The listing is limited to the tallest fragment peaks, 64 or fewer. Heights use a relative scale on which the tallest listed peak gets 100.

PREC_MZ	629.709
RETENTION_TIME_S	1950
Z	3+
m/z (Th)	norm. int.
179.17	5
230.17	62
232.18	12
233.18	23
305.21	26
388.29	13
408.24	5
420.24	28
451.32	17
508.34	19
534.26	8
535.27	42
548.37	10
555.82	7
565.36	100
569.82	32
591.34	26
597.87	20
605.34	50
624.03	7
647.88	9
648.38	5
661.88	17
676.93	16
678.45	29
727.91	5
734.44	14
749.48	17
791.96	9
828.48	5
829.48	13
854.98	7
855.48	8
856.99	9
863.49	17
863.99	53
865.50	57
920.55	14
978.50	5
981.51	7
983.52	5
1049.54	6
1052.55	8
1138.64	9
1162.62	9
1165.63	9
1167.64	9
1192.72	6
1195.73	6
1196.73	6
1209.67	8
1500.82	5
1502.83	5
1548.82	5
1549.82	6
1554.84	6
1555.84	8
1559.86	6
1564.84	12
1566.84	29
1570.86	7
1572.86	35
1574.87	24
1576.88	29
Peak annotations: y1 +K[+304.2071] 451.32, y2 +G 508.34, y3 +G 565.36, y4 +I 678.45, y5 +A 749.48, y7 +GN 920.55, y8 2+ +K[+304.2071] 676.93, y9 2+ +D 734.44, b1 +[+304.2071]-D 420.24, b2 +D 535.27, b5 +K[+304.2071]GN 1138.64, b5 2+ 569.82, b6 +A 1209.67, b6 2+ 605.34, b7 2+ +I 661.88, p-NH3 3+ 624.03, whole tag 305.21
Plausible peptides:
1. [+304.2071]-DDK[+304.2071]GNAIGGK[+304.2071] (confident)
Elemental formula: C63[13C]21H142N16[15N]6O25
Bonds covered: 8 of 9
From protein: Aldo-keto reductase family 1 member B10 (AKR1B10, O60218)
Observed mass: 1886.105 Da
Order not shown by the fragments: G4-N5

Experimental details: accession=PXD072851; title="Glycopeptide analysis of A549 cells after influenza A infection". Cells lysed in strong lysis buffer, trypsin digestion, TMT labelling, glycopeptide enrichment with phenylboronic acid beads (glyco proteome), off-line pre-fractionation, nano-LC-MS/MS on Orbitrap (Q Exactive Plus / Exploris 480). Conditions of this sample: organism: Homo sapiens; influenza A virus; strain: A549; material: cells; fraction: F14. The enzyme used for digestion was trypsin. Acquired with HCD fragmentation.